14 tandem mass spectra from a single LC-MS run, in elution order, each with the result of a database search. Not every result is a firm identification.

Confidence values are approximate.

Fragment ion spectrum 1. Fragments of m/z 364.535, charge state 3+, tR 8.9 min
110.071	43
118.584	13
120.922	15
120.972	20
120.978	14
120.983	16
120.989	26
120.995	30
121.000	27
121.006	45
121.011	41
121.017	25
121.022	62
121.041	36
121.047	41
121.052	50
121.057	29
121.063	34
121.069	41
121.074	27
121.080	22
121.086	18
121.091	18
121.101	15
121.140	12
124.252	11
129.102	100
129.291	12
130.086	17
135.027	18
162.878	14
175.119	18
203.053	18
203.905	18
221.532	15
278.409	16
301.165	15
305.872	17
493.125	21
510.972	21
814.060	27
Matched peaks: nothing assigned
Rank 1: no peptide assigned

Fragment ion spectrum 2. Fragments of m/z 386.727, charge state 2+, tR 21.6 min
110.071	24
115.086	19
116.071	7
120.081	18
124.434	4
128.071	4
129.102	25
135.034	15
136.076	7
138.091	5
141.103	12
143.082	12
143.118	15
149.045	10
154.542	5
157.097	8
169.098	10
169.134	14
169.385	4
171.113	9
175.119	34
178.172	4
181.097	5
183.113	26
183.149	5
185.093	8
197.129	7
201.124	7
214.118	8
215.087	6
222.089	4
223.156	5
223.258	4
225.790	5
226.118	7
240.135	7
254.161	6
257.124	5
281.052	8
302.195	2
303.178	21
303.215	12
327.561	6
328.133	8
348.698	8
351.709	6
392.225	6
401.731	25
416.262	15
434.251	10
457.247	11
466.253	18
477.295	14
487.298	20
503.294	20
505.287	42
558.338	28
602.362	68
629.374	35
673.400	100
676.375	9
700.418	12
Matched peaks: nothing assigned
Rank 1: no peptide assigned

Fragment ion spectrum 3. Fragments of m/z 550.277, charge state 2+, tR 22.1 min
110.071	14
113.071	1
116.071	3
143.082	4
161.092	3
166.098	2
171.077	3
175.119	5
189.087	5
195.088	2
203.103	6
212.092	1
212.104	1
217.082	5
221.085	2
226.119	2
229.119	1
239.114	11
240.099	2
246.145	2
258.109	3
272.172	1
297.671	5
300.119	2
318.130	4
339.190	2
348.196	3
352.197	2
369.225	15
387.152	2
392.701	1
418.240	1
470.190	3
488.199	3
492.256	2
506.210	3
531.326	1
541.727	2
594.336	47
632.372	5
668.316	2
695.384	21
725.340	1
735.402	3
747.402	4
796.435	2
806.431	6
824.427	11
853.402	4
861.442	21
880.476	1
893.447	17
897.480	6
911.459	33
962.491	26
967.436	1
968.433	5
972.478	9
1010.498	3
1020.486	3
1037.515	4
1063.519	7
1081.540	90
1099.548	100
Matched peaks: nothing assigned
Rank 1: not identified
Seems to contain ions of: STSETPQPPR, charge 2, m/z 550.27; its peaks: 175.119: y1, 189.087: b2, 272.172: y2, 369.225: y3, 506.210: b5, 594.336: y5, 695.384: y6, 824.427: y7, 911.459: y8

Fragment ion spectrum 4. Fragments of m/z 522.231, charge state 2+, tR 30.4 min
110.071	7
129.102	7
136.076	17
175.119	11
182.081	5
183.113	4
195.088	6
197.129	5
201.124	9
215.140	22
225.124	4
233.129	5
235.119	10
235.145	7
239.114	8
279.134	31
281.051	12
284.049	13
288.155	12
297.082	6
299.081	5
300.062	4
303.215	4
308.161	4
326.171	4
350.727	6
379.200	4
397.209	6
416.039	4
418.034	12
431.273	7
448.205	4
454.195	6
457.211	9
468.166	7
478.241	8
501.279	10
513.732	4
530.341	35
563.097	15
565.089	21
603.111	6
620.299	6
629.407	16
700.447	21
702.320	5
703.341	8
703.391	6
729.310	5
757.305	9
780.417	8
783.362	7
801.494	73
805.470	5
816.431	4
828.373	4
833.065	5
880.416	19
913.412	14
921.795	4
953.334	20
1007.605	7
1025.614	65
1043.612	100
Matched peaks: nothing assigned
Rank 1: no peptide assigned
Seems to contain ions of: ELTAVVQKR, charge 2, m/z 522.31; its peaks: 175.119: y1, 303.215: y2, 431.273: y3, 530.341: y4, 629.407: y5, 700.447: y6, 801.494: y7

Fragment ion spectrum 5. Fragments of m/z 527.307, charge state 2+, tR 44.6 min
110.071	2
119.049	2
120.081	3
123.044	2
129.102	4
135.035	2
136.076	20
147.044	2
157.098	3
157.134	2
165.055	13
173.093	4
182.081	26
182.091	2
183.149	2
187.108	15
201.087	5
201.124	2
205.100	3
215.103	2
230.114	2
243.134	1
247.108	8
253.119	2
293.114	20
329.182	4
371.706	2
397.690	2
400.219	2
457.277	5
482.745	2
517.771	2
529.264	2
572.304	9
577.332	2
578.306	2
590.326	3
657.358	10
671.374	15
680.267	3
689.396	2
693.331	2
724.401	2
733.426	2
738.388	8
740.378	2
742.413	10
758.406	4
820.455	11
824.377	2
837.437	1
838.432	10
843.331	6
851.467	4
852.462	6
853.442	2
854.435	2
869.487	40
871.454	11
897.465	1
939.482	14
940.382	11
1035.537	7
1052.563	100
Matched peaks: nothing assigned
Rank 1: no peptide assigned

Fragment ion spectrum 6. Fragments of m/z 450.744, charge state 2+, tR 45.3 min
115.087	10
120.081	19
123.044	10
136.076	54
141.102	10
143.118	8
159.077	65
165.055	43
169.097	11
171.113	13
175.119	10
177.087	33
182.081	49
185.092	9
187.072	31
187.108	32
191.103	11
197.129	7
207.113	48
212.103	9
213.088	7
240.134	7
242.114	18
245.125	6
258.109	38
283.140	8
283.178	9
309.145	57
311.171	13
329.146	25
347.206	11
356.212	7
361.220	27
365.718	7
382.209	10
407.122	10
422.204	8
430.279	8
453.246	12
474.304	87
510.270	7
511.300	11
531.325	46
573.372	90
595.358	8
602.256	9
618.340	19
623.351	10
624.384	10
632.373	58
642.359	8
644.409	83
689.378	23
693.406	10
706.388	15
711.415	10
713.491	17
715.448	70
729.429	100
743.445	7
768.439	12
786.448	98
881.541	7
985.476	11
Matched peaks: 159.077: y2-H2O, 177.087: y2, 706.388: b8-H2O, 453.246: b5, 169.097: b2, 141.102: a2, 623.351: b7, 595.358: a7, 510.270: b6, 240.134: b3
Rank 1: APANVGLTSA (high)
Molecular formula: C38H65N11O14
Probably co-isolated: DAAAVLVSR, charge 2, m/z 451.26; its peaks: 175.119: y1, 187.072: b2, 258.109: b3, 329.146: b4, 361.220: y3, 474.304: y4, 573.372: y5, 644.409: y6, 715.448: y7

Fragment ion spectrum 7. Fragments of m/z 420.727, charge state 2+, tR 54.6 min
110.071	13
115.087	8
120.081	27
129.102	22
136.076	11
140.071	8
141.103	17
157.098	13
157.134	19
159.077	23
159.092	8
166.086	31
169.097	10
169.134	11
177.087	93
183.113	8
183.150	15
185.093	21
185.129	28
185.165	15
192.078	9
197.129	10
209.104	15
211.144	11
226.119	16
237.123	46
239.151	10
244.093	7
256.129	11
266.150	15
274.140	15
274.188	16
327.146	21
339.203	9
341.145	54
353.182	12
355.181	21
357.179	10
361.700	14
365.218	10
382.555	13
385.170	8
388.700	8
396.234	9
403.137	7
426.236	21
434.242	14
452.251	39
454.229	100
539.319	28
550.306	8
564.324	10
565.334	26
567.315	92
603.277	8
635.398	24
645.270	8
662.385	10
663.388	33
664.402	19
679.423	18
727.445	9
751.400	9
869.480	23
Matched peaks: 454.229: b5, 177.087: y2, 567.315: b6, 341.145: b4, 539.319: a6, 159.077: y2-H2O, 426.236: a5, 141.103: a2, 226.119: b3, 274.140: y3, 256.129: y3-H2O, 357.179: int. AGDL, 169.097: b2, 751.400: b8, 244.093: int. AGD
Rank 1: PAGDLLPSA (very high)
Molecular formula: C37H61N9O13

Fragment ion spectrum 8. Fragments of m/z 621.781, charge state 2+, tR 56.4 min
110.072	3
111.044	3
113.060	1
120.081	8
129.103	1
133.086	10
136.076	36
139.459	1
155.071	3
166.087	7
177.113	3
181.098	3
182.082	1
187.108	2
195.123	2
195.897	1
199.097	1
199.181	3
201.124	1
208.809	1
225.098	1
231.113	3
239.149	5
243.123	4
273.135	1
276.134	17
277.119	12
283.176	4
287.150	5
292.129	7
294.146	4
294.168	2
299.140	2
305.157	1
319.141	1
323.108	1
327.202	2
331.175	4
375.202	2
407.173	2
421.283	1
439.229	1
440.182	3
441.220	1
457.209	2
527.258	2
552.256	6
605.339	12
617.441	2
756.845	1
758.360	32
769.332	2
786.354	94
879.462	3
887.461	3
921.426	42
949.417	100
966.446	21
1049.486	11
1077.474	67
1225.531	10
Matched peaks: 949.417: b7, 786.354: b6, 1077.474: b8, 921.426: a7, 136.076: imm(Y), 758.360: a6, 276.134: y2-H2O, 277.119: y2-NH3, 1049.486: a8, 120.081: imm(F), 166.087: y1, 292.129: int. YQ, 552.256: b4, 294.146: y2, 440.182: y3-NH3, 110.072: imm(H), 294.168: b2, 769.332: b6-NH3, 457.209: y3
Rank 1: HREEAYYQF (high)
Molecular formula: C57H75N15O17

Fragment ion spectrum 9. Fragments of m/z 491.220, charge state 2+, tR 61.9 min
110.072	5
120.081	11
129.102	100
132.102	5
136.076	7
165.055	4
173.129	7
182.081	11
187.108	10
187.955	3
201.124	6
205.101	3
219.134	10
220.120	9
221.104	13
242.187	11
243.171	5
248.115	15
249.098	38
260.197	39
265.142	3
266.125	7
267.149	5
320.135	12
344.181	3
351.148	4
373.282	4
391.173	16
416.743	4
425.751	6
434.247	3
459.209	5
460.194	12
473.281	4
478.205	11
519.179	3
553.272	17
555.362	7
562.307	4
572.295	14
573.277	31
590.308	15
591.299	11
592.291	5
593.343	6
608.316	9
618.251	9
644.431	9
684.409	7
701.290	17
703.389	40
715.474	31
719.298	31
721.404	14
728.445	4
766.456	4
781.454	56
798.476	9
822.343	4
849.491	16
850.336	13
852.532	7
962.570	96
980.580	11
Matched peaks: nothing assigned
Rank 1: no confident match
Seems to contain ions of: QHAASLLKL, charge 2, m/z 490.80; its peaks: 132.102: y1, 260.197: y2, 266.125: b2, 373.282: y3, 608.316: b6, 644.431: y6, 715.474: y7, 721.404: b7, 849.491: b8, 852.532: y8

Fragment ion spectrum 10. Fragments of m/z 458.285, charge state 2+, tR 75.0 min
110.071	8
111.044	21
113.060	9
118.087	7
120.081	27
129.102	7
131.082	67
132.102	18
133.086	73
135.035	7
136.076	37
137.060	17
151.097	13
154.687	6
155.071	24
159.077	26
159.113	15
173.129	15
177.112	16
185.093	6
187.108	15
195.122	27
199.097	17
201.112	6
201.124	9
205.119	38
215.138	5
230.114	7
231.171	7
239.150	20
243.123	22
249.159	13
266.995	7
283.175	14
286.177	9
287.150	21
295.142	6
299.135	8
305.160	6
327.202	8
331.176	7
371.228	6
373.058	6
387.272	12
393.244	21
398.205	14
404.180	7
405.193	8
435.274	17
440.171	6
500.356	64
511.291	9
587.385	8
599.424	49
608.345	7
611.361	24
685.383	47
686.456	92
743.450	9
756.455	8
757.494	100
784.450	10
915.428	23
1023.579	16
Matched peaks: 757.494: y7, 131.082: a2, 500.356: y4, 159.077: b2, 132.102: y1, 398.205: b5-H2O, 387.272: y3, 511.291: b6-H2O, 587.385: y5, 231.171: y2, 371.228: int. LGSL
Rank 1: SALGSLRVL (high)
Molecular formula: C40H74N12O12

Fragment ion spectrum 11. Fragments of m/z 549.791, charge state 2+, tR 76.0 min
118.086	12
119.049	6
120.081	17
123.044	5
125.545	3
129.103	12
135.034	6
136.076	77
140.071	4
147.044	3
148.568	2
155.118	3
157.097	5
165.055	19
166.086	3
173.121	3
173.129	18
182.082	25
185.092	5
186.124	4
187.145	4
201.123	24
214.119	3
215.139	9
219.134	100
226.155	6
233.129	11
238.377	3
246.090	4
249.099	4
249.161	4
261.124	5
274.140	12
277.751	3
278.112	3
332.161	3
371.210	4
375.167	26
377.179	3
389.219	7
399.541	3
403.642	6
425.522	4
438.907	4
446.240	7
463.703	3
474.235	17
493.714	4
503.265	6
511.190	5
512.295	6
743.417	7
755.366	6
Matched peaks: nothing assigned
Rank 1: none found

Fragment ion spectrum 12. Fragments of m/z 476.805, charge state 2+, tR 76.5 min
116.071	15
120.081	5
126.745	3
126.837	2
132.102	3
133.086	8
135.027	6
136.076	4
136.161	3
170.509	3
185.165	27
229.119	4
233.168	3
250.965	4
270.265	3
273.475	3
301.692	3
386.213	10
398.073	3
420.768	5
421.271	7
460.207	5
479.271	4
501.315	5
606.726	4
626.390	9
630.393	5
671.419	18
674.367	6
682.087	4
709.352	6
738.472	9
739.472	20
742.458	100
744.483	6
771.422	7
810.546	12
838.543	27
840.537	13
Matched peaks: nothing assigned
Rank 1: no confident match

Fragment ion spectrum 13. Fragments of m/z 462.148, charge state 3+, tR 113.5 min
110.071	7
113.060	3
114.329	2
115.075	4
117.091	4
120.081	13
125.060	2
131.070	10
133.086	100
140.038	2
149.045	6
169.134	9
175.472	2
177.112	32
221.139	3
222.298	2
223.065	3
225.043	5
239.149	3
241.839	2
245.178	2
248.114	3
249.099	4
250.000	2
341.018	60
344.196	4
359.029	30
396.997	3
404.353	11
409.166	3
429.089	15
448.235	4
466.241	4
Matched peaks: nothing assigned
Rank 1: unassigned

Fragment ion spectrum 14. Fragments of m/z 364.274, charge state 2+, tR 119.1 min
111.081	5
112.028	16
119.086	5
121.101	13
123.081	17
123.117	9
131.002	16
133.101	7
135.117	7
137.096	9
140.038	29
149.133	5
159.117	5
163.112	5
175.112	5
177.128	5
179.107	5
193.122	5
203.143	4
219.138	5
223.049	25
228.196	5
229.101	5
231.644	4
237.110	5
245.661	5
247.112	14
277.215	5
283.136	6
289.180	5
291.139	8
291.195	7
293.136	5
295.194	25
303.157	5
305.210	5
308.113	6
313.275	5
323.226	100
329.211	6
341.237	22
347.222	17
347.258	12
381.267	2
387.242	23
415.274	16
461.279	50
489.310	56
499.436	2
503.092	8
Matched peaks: nothing assigned
Rank 1: unknown

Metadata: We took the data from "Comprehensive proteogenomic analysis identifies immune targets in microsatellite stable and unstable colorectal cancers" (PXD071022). Sample from Homo sapiens. Experimental condition: material: primary tumor tissue (colon); clinical group: colorectal adenocarcinoma; extract: HLA class I peptides (W6/32 immunoprecipitation). Undigested sample; no protease applied. Which instrument? Orbitrap Ascend.